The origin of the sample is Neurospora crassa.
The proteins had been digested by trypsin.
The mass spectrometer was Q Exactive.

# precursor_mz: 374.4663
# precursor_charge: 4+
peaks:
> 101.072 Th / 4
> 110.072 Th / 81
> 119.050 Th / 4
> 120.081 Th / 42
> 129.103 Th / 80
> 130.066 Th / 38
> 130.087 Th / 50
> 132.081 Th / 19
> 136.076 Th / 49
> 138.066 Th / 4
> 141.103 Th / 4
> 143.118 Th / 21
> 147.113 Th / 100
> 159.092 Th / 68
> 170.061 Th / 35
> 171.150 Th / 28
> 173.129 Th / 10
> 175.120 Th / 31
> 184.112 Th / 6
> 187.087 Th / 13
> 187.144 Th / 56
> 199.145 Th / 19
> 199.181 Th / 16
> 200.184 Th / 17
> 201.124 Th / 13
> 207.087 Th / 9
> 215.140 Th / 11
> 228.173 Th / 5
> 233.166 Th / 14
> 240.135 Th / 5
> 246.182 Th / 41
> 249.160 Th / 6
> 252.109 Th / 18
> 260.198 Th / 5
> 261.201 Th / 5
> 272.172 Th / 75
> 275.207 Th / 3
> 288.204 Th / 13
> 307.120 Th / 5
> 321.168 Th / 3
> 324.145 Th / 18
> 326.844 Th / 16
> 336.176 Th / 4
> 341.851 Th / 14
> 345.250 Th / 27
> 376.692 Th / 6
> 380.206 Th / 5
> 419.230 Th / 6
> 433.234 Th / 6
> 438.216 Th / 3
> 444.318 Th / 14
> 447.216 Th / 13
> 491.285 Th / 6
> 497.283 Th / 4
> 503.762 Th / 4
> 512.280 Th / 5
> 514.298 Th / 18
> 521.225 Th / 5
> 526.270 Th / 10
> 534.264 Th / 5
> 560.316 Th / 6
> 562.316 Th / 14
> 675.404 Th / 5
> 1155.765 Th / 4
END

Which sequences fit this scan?
HNKKEDLWVVVK (near certain, 99%)

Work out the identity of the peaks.
* 110.07 = imm(H)
* 129.10 = y1-H2O
* 130.09 = y1-NH3
* 147.11 = y1
* 159.09 = imm(W)
* 173.13 = y3++
* 228.17 = y2-H2O
* 246.18 = y2
* 252.11 = b2
* 345.25 = y3
* 376.69 = b6++
* 380.21 = b3
* 433.23 = b7++
* 444.32 = y4
* 526.27 = b8++

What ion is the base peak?
The peak at m/z 147.113 is the ion y1, which here means the last residue (K), charge 1+.

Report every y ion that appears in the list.
y1, y2, y3 and y4.

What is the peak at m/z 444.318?
Peak m/z 444.318 -> y4: the last 4 residues (VVVK), charge 1+.

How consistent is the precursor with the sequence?
The calculated m/z equals 374.4661; accordingly, the error equals +0.4 ppm.